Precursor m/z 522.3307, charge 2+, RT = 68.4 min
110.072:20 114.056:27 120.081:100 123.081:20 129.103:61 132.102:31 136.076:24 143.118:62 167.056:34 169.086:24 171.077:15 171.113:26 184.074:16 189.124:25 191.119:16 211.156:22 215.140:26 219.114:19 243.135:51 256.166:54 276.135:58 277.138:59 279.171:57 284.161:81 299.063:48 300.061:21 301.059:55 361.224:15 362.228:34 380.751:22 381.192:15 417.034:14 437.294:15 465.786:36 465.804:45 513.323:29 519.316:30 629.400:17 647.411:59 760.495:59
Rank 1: [+42.0106]-AGLLKKTTGL - almost certain, 99%
Molecular formula: C47H86N12O14 | Calculated monoisotopic mass: 1042.6386 Da | Explained intensity: 37% | Backbone bonds with an ion: 7 of 9 | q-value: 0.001 | Neutral mass: 1042.647 Da
Peak labels:
110.072 20 unassigned
114.056 27 b1
120.081 100 unassigned
123.081 20 unassigned
129.103 61 unassigned
132.102 31 y1
136.076 24 unassigned
143.118 62 unassigned
167.056 34 unassigned
169.086 24 unassigned
171.077 15 b2
171.113 26 y2-H2O
184.074 16 unassigned
189.124 25 y2
191.119 16 unassigned
211.156 22 unassigned
215.140 26 unassigned
219.114 19 unassigned
243.135 51 unassigned
256.166 54 a3
276.135 58 unassigned
277.138 59 unassigned
279.171 57 unassigned
284.161 81 b3
299.063 48 unassigned
300.061 21 unassigned
301.059 55 unassigned
361.224 15 unassigned
362.228 34 unassigned
380.751 22 y7++
381.192 15 unassigned
417.034 14 unassigned
437.294 15 y8++
465.786 36 unassigned
465.804 45 y9++
513.323 29 p-H2O++
519.316 30 y5
629.400 17 y6-H2O
647.411 59 y6
760.495 59 y7

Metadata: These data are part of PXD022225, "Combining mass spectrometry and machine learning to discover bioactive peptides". Organism of origin: Mus musculus. Recorded for this sample: material: brain; strain: C57BL/KS; genotype: Lepr db/+; health: lean control; time: age 15 weeks. The workflow contained no protease digestion step. MS/MS fragmentation: HCD.